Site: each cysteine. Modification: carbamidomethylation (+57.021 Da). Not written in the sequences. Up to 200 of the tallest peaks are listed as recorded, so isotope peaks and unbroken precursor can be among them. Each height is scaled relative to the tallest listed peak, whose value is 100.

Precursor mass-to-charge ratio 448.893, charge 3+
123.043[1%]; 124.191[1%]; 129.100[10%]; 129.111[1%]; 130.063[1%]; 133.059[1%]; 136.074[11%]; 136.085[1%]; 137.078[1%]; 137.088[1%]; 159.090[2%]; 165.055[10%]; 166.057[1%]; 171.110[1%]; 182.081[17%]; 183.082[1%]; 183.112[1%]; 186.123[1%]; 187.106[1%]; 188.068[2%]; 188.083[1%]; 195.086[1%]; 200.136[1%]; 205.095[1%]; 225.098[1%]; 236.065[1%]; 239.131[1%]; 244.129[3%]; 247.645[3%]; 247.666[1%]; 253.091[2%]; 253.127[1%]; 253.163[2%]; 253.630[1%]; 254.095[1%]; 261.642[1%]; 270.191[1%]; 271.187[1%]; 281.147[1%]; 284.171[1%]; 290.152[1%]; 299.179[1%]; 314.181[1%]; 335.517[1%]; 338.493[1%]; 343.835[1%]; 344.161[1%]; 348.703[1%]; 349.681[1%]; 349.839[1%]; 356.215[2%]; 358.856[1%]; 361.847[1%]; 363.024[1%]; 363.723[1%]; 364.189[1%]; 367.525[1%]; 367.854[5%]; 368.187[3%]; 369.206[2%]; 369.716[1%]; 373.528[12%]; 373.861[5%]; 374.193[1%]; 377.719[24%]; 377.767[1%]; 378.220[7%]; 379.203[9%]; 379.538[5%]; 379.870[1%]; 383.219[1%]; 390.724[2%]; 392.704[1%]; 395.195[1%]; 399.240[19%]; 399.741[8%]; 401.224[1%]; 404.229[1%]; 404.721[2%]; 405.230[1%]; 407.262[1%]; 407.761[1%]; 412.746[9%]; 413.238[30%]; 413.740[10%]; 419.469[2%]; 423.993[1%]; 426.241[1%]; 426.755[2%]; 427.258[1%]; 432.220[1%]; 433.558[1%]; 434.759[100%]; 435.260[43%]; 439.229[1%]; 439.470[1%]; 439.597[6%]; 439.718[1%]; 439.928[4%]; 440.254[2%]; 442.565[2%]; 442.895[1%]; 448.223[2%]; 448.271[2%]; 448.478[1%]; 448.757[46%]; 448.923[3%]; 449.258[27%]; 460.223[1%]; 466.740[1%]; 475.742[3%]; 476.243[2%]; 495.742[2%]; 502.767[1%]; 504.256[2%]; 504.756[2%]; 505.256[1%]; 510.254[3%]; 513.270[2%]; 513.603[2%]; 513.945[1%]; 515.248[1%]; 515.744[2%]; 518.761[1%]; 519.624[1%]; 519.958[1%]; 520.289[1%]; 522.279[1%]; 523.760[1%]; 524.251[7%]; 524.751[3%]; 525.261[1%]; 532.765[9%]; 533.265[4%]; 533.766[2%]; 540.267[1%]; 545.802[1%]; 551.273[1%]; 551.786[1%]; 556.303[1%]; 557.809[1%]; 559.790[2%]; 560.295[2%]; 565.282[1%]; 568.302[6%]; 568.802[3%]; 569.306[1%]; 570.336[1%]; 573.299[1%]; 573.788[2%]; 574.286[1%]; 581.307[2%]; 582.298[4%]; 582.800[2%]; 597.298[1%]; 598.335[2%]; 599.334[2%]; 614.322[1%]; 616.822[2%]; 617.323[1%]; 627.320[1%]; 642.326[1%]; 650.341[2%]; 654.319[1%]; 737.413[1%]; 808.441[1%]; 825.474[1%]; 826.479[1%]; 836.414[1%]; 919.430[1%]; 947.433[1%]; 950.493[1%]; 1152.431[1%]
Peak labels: 136.074: Y immonium, 137.078: Y immonium+i, 182.081: y1, 183.082: y1+i, 183.112: b2-NH3, 200.136: b2, 253.127: b5-NH3^2, 253.630: b5-NH3^2+i, 261.642: b5^2, 281.147: y2, 290.152: b6^2, 395.195: y3, 466.740: b10-H2O^2, 475.742: b10^2, 476.243: b10^2+i, 522.279: b5, 523.760: b11-H2O^2, 524.251: b11-NH3^2, 524.751: b11-NH3^2+i, 532.765: b11^2, 533.265: b11^2+i, 533.766: b11^2+2i, 573.299: b12-H2O^2, 573.788: b12-NH3^2, 574.286: b12-NH3^2+i, 582.298: b12^2, 582.800: b12^2+i, 650.341: b7
Ranking:
  KAQGHGAKGDNVY [90%]
Mods: none
Formula: C57H89N19O19
Explained intensity: 13%
Bond coverage: 7 of 12
Source protein: Very-long-chain (3R)-3-hydroxyacyl-CoA dehydratase 3 (HACD3, Q9P035)
Residues: 43-55
Organism: Homo sapiens
Precursor neutral mass: 1343.657 Da
Stretches of unproven order: K1-A2, Q3-H5, K8-D10

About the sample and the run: This one is from Homo sapiens. Recorded for this sample: strain: HEK 293T; extract: chymotrypsin digest. The peptides result from digestion with chymotrypsin. The instrument in this experiment was Q Exactive; ions were fragmented by HCD.